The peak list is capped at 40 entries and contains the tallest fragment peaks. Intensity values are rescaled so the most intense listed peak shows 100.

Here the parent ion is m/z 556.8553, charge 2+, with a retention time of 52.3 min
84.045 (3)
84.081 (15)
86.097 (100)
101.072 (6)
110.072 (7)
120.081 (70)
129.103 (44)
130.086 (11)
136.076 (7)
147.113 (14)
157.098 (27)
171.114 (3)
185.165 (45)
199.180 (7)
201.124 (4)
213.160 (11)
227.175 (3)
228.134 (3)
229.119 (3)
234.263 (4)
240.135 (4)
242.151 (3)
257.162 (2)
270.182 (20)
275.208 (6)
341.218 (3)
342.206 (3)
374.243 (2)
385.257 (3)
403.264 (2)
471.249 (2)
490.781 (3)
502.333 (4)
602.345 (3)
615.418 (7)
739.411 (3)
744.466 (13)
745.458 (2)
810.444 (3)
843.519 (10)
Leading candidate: [Carbamyl]-LLVELVQKK (99%)
Modifications: carbamylation on the N-terminus
Elemental formula: C51H93N13O14
Calculated monoisotopic mass: 1111.6965 Da
Precursor error: -0.4 ppm
Cleavages seen: 8 of 8
Observed mass: 1111.696 Da
Residues whose order the peaks leave open: none
Explained peaks: 84.045 -> Imm-E-H2O, 84.081 -> Imm-K-NH3, 86.097 -> Imm-L/I, 101.072 -> Imm-Q, 129.103 -> a1, 130.086 -> y1-NH3, 147.113 -> y1, 157.098 -> b1, 185.165 -> int(LV-CO), 201.124 -> int(VE-CO), 213.160 -> int(LV), 228.134 -> int(VQ), 229.119 -> int(VE), 257.162 -> int(QK), 270.182 -> b2, 275.208 -> y2, 341.218 -> int(LVQ), 385.257 -> y3-H2O, 403.264 -> y3, 502.333 -> y4, 615.418 -> y5, 744.466 -> y6, 843.519 -> y7

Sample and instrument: The sample material stems from Homo sapiens. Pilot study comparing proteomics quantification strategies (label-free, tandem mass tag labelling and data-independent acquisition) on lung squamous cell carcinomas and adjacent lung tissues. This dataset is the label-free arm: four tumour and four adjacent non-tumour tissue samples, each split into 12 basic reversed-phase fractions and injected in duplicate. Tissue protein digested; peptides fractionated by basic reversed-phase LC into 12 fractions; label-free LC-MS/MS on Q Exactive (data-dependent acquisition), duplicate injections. The proteins had been digested by trypsin. The data were collected using HCD fragmentation.